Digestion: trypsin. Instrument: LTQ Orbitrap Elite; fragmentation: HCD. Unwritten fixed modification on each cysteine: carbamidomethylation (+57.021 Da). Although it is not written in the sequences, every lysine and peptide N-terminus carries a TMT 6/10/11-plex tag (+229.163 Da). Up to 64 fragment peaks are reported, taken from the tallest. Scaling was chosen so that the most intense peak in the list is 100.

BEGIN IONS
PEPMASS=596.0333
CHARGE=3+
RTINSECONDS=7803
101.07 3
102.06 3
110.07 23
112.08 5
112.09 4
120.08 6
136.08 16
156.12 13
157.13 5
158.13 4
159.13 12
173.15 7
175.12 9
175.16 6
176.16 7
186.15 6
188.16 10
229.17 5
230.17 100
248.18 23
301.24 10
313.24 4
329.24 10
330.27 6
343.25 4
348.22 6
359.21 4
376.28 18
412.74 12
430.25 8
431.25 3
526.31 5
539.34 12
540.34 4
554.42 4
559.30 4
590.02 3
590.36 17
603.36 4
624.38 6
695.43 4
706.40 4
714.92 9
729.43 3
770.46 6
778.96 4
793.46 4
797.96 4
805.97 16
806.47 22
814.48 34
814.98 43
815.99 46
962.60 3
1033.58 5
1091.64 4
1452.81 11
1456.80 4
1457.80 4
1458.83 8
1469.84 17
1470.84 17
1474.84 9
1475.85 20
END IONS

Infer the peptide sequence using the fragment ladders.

Charge 3+ and m/z 596.0333 put the neutral mass of the precursor at 1785.078 Da.

y ions in order from the C-terminus, measured from water plus a proton (19.018):
y1 376.28: +357.26 = K(+229.16)
y2 539.34: +163.06 = Y
y3 695.43: +156.09 = R
Difference between MH+ and the last y ion: 1090.66 = a gap (residues unknown)

b ladder (N-terminus first), start = proton (1.007):
b1 329.24: +328.23 = V with the terminal +229.16
b? 962.60: +633.36 = a gap (residues unknown)
b? 1091.64: +129.04 = E
The gap from the last b ion to the whole peptide (MH+, less water) is 676.43, which corresponds to a gap (residues unknown)

Together the steps give V[633.36]ERYK, with each open stretch written as its mass.

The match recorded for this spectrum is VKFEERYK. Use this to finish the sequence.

633.36: K(+229.16)FE, 633.369 by calculation
Its calculated mass is 1785.076 Da, and the precursor gives 1785.078.

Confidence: confident, 98%
Peak assignments: 102.06: imm E; 112.09: imm R-NH3; 120.08: imm F; 136.08: imm Y; 230.17: whole tag; 301.24: a1; 329.24: b1; 348.22: y3 2+; 376.28: y1; 412.74: y4 2+; 539.34: y2; 590.02: parent-H2O 3+; 590.36: parent-NH3 3+; 624.38: b6 2+; 695.43: y3; 729.43: y7 2+; 806.47: y4-H2O; 962.60: b4; 1091.64: b5